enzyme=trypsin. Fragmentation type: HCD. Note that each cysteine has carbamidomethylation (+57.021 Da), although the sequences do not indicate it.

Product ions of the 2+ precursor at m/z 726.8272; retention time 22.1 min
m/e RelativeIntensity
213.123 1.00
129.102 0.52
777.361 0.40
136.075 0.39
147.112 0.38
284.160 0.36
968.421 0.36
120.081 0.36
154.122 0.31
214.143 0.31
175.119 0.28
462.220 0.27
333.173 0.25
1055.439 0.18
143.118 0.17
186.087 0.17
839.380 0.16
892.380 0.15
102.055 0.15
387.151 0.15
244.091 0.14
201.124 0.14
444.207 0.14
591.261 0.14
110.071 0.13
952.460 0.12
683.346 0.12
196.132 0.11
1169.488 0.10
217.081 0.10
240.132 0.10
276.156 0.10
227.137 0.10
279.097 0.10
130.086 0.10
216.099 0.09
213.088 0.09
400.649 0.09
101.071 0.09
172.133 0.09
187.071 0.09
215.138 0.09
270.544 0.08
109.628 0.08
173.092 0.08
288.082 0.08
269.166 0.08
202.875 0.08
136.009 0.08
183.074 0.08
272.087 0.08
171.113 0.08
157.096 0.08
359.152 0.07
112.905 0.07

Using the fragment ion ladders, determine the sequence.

Neutral precursor mass: 1451.640 Da, from m/z 726.8272 at charge 2+.

We read the y series from the C-terminus, starting from water plus a proton (19.018):
y1 147.112: +128.094 = K
y2 276.156: +129.044 = E
y3 333.173: +57.017 = G
y4 462.220: +129.047 = E
y5 591.261: +129.041 = E
y7 777.361: +186.100 = a gap that fits S + V (order open)
y8 892.380: +115.019 = D
y9 1055.439: +163.059 = Y
y10 1169.488: +114.049 = N
Going from the last y ion to the whole peptide (MH+): 283.16 = a stretch of undetermined residues

Stepping through the b ions from the N-terminus, beginning from a proton (1.007):
b ion 213.123: +212.116 = a stretch of undetermined residues
b ion 284.160: +71.037 = A

Together the steps give [gap 212.116]ANYD[gap 186.100]EEGEK, with each open stretch written as its mass.

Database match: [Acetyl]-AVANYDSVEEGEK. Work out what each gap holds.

The gap of 212.116 is [Acetyl]-AV, calculated 212.116.
The gap of 186.100 is SV, calculated 186.100.
Whole peptide: calculated 1451.642 Da, measured 1451.640.

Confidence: firm, 99%
What each peak is: 147.112 [y1], 276.156 [y2], 333.173 [y3], 462.220 [y4], 591.261 [y5], 777.361 [y7], 892.380 [y8], 1055.439 [y9], 1169.488 [y10], 213.123 [b2], 284.160 [b3], 129.102 [y1-H2O], 130.086 [y1-NH3], 444.207 [y4-H2O], 143.118 [int VA-CO], 171.113 [int VA], 186.087 [int AN], 187.071 [int EG], 279.097 [int YD], 102.055 [immonium E], 136.075 [immonium Y]